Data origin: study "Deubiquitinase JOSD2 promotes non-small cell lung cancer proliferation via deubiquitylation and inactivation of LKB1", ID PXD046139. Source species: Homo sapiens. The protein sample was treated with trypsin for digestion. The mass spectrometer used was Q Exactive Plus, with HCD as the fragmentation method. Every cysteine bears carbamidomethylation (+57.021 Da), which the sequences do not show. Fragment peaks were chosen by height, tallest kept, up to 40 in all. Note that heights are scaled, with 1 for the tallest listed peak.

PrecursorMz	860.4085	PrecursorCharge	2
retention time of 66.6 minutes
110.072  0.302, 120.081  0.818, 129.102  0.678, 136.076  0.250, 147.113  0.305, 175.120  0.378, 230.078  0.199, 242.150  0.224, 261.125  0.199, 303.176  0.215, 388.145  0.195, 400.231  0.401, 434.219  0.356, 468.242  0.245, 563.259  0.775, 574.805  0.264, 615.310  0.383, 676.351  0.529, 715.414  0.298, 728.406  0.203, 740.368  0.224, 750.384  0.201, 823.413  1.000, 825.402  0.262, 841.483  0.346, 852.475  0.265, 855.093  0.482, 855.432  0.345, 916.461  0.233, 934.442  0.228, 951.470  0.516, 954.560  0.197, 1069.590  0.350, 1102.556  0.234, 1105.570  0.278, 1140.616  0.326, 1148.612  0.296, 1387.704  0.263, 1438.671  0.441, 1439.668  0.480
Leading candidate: MNSSCADILLFASYK
Estimated confidence: 99%
Alternatives: -
Calculated monoisotopic mass: 1718.8008 Da; Precursor mass error: +1.0 ppm; Matched intensity: 31%; Bonds covered: 9 of 14; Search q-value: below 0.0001
Annotation: [(147.11, "y1 +K"), (468.24, "y4 +ASY"), (615.31, "y5 +F"), (728.41, "y6 +L"), (841.48, "y7 +L"), (954.56, "y8 +I"), (1069.59, "y9 +D"), (1140.62, "y10 +A"), (1387.70, "y12 +SC"), (129.10, "y1-18"), (120.08, "F immonium"), (136.08, "Y immonium")]